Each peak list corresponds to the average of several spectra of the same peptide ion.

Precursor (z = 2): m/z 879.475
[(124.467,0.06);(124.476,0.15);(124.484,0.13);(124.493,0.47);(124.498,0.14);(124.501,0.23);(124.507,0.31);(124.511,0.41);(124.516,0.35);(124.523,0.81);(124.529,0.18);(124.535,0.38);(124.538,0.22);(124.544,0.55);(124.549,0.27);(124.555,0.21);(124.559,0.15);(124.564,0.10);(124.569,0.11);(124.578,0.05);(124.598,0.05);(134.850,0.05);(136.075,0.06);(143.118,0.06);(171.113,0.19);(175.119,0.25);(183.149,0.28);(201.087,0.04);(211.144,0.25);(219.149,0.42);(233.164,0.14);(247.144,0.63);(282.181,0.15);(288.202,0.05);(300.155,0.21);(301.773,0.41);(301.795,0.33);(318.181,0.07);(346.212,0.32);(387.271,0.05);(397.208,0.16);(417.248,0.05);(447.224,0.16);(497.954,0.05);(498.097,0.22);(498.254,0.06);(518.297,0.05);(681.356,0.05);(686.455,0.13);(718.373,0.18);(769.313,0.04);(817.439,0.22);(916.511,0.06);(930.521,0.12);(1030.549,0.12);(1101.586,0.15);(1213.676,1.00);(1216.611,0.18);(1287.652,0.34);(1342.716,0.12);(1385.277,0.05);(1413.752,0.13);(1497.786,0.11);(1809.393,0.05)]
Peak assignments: 175.119 = y1+, 288.202 = y2+, 387.271 = y3+, 718.373 = y6+, 817.439 = y7+, 916.511 = y8+, 1030.549 = y9+, 1101.586 = y10+, 1216.611 = y11+, 1287.652 = y12+, 1497.786 = y14+, 233.164 = a2+
Peptide call: LFPLADANVVSEDVLR
Posterior probability: 0.90
Alternative assignments: -
PTMs: none | Theoretical neutral mass: 1756.9359 Da | Share of listed intensity explained: 14% | Source protein: GTP pyrophosphokinase (relA, P0AG20) | Protein's organism: Escherichia coli

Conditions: Organism: Escherichia coli. The fragments were produced by HCD.